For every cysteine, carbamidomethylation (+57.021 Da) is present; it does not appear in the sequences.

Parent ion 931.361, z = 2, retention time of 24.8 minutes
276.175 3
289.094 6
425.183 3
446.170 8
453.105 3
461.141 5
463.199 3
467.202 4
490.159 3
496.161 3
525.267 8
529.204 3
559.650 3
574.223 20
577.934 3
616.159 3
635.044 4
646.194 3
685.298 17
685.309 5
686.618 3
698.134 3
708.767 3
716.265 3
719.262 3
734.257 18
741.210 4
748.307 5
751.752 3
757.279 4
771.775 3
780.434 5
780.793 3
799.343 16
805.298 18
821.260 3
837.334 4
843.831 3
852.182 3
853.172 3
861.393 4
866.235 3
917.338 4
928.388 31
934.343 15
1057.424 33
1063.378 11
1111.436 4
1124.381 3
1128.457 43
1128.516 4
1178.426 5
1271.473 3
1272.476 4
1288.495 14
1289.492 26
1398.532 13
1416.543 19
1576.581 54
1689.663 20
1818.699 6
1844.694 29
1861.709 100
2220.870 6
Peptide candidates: {"GDLCQCAEENCSYQK": "secure, 99%"}
Formula: C72H112N22O30S3 | Explained intensity: 72% | Bonds covered: 10 of 14 | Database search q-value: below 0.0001 | Observed mass: 1860.707 Da
Peak assignments:
276.175 3 unknown
289.094 6 int(CQ)
425.183 3 unknown
446.170 8 b4
453.105 3 unknown
461.141 5 unknown
463.199 3 unknown
467.202 4 unknown
490.159 3 int(CAEE)
496.161 3 unknown
525.267 8 y4
529.204 3 unknown
559.650 3 unknown
574.223 20 b5
577.934 3 unknown
616.159 3 unknown
635.044 4 unknown
646.194 3 unknown
685.298 17 y5
685.309 5 unknown
686.618 3 unknown
698.134 3 unknown
708.767 3 y11++
716.265 3 unknown
719.262 3 unknown
734.257 18 b6
741.210 4 unknown
748.307 5 unknown
751.752 3 unknown
757.279 4 unknown
771.775 3 unknown
780.434 5 unknown
780.793 3 unknown
799.343 16 y6
805.298 18 b7
821.260 3 unknown
837.334 4 unknown
843.831 3 unknown
852.182 3 unknown
853.172 3 unknown
861.393 4 unknown
866.235 3 unknown
917.338 4 unknown
928.388 31 y7
934.343 15 b8
1057.424 33 y8
1063.378 11 b9
1111.436 4 y9-NH3
1124.381 3 unknown
1128.457 43 y9
1128.516 4 unknown
1178.426 5 unknown
1271.473 3 y10-NH3
1272.476 4 y10-NH3 isotope
1288.495 14 y10
1289.492 26 unknown
1398.532 13 y11-H2O
1416.543 19 y11
1576.581 54 y12
1689.663 20 y13
1818.699 6 unknown
1844.694 29 unknown
1861.709 100 p
2220.870 6 unknown

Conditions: Proteolysis was carried out with trypsin. Instrument of acquisition: timsTOF Pro.